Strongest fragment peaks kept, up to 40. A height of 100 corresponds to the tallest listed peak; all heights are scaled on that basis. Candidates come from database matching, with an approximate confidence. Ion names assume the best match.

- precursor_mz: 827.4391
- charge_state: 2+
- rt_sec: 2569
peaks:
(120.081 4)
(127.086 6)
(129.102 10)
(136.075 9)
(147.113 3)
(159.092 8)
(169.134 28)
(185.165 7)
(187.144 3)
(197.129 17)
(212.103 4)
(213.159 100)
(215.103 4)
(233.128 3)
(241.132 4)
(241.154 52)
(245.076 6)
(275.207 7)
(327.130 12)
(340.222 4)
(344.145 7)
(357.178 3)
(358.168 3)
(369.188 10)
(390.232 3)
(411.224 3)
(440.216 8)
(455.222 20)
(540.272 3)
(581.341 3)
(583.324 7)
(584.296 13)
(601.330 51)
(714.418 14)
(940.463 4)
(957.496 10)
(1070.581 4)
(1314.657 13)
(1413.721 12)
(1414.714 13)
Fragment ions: y1 (147.113), y2 (275.207), y3 (390.232), y5 (601.330), y6 (714.418), y8 (957.496), y9 (1070.581), y11 (1314.657), y12 (1413.721), b2 (241.154), b3 (340.222), b5 (584.296), b8 (940.463), y1-H2O (129.102), y5-H2O (583.324), a2 (213.159), internal PN (212.103), internal VD (215.103), internal DE (245.076), internal PND (327.130), internal VDE (344.145), internal ELN (357.178), internal LPND (440.216), internal PNDK (455.222), y12 M+1 (1414.714)
Candidates:
* (+26.02)-TIVDELNELPNDKK, 85%
Modified residues: an acetaldehyde adduct on the N-terminus
Theoretical neutral mass: 1652.8621 Da
Cleavages seen: 9 of 13
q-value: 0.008
Protein match: EMP1 trafficking protein-7 (PTP7, O97336)
Residues: 161-174
Organism: Plasmodium falciparum

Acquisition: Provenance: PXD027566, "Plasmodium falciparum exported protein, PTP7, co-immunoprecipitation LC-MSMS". The sample material stems from Plasmodium falciparum 3D7. The sample: material: infected red blood cells, mid-trophozoite stage; genotype: PTP7-GFP endogenous tag; treatment: GFP-Trap pull-down of PTP7-GFP; time: mid-trophozoite stage; medium: RPMI 1640 with human serum and AlbuMAX II, human red blood cells; extract: co-immunoprecipitation eluate (GFP-Trap). The protease used was trypsin. Acquisition was done on Q Exactive HF.